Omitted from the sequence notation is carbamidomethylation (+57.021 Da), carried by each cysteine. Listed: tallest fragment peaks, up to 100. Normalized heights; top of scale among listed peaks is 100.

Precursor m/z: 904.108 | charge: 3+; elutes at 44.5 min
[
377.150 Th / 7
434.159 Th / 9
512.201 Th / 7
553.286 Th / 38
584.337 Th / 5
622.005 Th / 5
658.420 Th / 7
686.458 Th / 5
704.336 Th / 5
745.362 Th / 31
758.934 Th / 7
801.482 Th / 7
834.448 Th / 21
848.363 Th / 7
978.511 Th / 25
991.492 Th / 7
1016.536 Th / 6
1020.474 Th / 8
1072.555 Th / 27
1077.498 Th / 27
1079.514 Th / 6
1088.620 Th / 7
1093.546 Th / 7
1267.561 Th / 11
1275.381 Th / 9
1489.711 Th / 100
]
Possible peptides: {"NDFGVWEIFLPNNADGSPAIPHGSR": "90%"}
PTMs: none; Formula: C122H176N34O37; Intensity explained: 61%; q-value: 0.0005; Precursor neutral mass: 2709.302 Da; Order taken from the database: N1-F3, V5-E7, I8-L10, P11-A14, G16-S17, P18-I20, P21-R25
Assignments:
1489.711: y15
553.286: y5
745.362: y15++
978.511: y10
834.448: y8
434.159: b4
1093.546: y11
848.363: b7
377.150: b3

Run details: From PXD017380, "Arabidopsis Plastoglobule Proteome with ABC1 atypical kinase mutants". Species: Arabidopsis thaliana. The sample: strain: Col-0; time: 2.5 weeks growth; medium: soil, 16 hour photoperiod. enzyme=trypsin. Acquisition was done on Q Exactive.